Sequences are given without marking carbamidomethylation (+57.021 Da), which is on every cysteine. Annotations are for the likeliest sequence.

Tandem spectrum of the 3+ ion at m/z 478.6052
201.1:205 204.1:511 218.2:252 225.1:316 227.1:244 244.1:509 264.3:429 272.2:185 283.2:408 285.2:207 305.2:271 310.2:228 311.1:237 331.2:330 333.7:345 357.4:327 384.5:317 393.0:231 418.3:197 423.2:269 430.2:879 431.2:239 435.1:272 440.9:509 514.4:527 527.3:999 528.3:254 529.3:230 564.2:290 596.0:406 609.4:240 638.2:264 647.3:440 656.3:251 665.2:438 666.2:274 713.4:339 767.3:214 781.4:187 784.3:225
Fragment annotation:
ion	m/z
y3 +IAK	331.2
y4 +V	430.2
y5 +P	527.3
y5++	264.3
y6 +E	656.3
b2 +SH	225.1
b4 +PI	435.1
b5 +E	564.2
b6 +T	665.2
y2 or b4++	218.2
y4 isotope	431.2
y5 isotope	528.3
Proposed sequence: SHPIETLEPVIAK (confidence 99%)
Elemental formula: C65H108N16O20
Theoretical neutral mass: 1432.7926 Da
Precursor mass error: +0.8 ppm
Backbone bonds with an ion: 8 of 12
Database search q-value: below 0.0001
Protein match: Uncharacterized protein YeaC (yeaC, P94474)
Species: Bacillus subtilis
Precursor neutral mass: 1432.794 Da

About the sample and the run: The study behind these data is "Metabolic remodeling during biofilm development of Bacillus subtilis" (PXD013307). Species: Bacillus subtilis subsp. subtilis NCIB 3610 = ATCC 6051 = DSM 10. Sample conditions: strain: NCIB 3610; material: pellicle biofilm cells; time: 28 h. Digestion protease: trypsin. Frag. method: HCD. Low-resolution MS/MS; allow 0.5 m/z on fragment masses.